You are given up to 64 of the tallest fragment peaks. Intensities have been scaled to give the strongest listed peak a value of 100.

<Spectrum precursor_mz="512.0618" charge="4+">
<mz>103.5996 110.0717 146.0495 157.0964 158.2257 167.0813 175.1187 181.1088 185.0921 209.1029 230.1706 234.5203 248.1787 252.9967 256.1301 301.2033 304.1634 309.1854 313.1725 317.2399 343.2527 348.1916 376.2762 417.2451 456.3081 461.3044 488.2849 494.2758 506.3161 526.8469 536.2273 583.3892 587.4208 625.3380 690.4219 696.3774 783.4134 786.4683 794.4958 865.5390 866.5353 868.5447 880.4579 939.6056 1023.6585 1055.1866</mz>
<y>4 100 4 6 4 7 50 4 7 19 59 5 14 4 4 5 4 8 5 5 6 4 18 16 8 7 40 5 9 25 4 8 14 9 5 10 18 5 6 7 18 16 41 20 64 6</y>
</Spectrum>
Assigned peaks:
| m/z | ion |
|---|---|
| 110.0717 | imm(H) |
| 230.1706 | whole tag |
| 175.1187 | y1 |
| 880.4579 | y8 |
| 488.2849 | y4 |
| 526.8469 | b6++ |
| 939.6056 | b5 |
| 209.1029 | int AH |
| 783.4134 | y7 |
| 417.2451 | y3 |
| 587.4208 | b1 |
| 696.3774 | y6 |
| 625.3380 | y5 |
| 583.3892 | b7++ |
| 185.0921 | int PS |
| 167.0813 | int PS-H2O |
| 461.3044 | b5-H2O++ |
| 157.0964 | int PS-CO |
| 313.1725 | y5++ |
| 304.1634 | y2 |
| 181.1088 | int AH-CO |
| 256.1301 | int PGT |
Proposed peptide: [TMT6plex]-K[TMT6plex]PPGTLLPSAHAIER (prob. 99%)
PTMs: a TMT 6/10/11-plex tag on the N-terminus and a TMT 6/10/11-plex tag on K1 | Chemical formula: C87[13C]8H159N23[15N]2O24 | Monoisotopic mass: 2044.2199 Da | Precursor error: -0.9 ppm | Share of listed intensity explained: 67% | Backbone bonds with an ion: 11 of 14 | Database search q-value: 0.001 | Protein: Acyl-CoA dehydrogenase family member 10 (ACAD10, Q6JQN1) | Location: 314-328 | Taxon: Homo sapiens

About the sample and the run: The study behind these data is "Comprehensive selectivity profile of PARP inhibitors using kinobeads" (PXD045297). Sample from Homo sapiens. Recorded for this sample: material: lysate mix of HEK293, K-562, HepG2 cells and placenta; method: kinobeads pull-down, TMT labelled. The peptides come from proteins digested with trypsin.